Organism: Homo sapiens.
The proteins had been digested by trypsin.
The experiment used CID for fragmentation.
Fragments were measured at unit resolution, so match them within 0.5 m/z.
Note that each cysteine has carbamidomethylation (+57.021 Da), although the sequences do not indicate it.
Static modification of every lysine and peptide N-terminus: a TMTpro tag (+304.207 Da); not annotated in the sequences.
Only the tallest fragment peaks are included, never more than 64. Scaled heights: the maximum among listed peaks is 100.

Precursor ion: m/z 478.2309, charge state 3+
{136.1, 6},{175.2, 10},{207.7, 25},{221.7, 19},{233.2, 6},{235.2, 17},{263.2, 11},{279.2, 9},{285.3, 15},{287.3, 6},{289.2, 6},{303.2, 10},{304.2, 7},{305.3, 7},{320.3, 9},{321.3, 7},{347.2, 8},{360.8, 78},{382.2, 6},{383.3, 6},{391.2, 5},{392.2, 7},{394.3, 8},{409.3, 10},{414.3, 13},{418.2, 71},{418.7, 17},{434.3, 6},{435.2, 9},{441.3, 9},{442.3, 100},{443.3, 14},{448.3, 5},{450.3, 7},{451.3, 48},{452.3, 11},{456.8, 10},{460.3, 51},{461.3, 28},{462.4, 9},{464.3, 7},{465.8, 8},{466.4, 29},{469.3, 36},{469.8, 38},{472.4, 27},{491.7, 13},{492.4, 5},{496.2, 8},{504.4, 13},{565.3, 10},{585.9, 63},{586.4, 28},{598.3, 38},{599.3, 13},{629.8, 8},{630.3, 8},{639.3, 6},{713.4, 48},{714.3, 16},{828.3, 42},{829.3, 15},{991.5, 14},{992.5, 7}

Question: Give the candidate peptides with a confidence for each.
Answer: HYDDFFER
Confidence: firm

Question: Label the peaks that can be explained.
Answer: 136.1 [Y immonium], 175.2 [y1], 221.7 [b1(2+)], 287.3 [y2-17], 303.2 [b2(2+)], 360.8 [b3(2+)], 409.3 [b4-18(2+)], 414.3 [a1], 418.2 [b4(2+)], 434.3 [y3-17], 442.3 [b1], 443.3 [b1+i], 451.3 [y3], 452.3 [y3+i], 472.4 [parent-18(3+)], 491.7 [b5(2+)], 496.2 [y7(2+)], 565.3 [b6(2+)], 598.3 [y4], 599.3 [y4+i], 629.8 [b7(2+)], 713.4 [y5], 714.3 [y5+i], 828.3 [y6], 829.3 [y6+i], 991.5 [y7], 992.5 [y7+i]

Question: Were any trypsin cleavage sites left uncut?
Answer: None.

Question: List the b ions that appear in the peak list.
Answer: b1, b2, b3, b4, b5, b6 and b7.

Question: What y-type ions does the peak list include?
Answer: y1, y3, y4, y5, y6 and y7.

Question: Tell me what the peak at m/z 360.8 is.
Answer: m/z 360.8 is assigned as b3(2+), that is, the first 3 residues (HYD), charge 2+.